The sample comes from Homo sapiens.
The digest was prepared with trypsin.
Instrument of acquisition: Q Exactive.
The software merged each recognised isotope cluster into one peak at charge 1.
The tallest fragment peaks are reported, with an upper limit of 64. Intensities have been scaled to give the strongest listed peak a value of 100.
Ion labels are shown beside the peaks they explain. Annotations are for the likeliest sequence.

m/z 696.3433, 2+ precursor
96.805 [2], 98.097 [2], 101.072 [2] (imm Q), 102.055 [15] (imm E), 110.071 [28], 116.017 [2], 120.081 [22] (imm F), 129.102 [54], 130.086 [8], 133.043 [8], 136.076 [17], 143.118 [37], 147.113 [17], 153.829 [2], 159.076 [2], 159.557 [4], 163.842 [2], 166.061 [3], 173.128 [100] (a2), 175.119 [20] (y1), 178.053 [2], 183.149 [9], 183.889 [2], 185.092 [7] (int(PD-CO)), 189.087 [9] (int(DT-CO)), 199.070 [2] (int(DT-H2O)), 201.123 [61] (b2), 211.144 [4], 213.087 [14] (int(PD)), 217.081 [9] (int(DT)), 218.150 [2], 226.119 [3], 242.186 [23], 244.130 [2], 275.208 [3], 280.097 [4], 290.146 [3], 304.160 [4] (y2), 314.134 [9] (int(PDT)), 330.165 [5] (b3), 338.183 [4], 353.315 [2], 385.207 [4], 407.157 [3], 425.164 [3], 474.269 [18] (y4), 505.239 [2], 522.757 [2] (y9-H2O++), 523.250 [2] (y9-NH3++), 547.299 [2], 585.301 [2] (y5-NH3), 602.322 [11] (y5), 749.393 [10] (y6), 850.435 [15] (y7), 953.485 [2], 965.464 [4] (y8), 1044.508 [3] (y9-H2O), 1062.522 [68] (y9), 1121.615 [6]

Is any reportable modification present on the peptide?
None.

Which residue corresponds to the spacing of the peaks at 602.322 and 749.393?
The residue mass of phenylalanine (F) is 147.068, which matches the gap of 147.071.

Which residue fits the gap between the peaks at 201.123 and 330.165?
The distance between the peaks is 129.042, which fits the residue mass of glutamate (E), 129.043.

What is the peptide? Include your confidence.
  SLEPDTFQGLER (0.99)

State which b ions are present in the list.
b2 and b3.

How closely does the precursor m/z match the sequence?
Calculated m/z: 696.3437; error: -0.6 ppm.

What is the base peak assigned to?
The identity of the m/z 173.128 peak is a2: the first 2 residues (SL), charge 1+, minus CO.

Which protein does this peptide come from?
Reticulon-4 receptor-like 2 (RTN4RL2, Q86UN3), residues 121 to 132.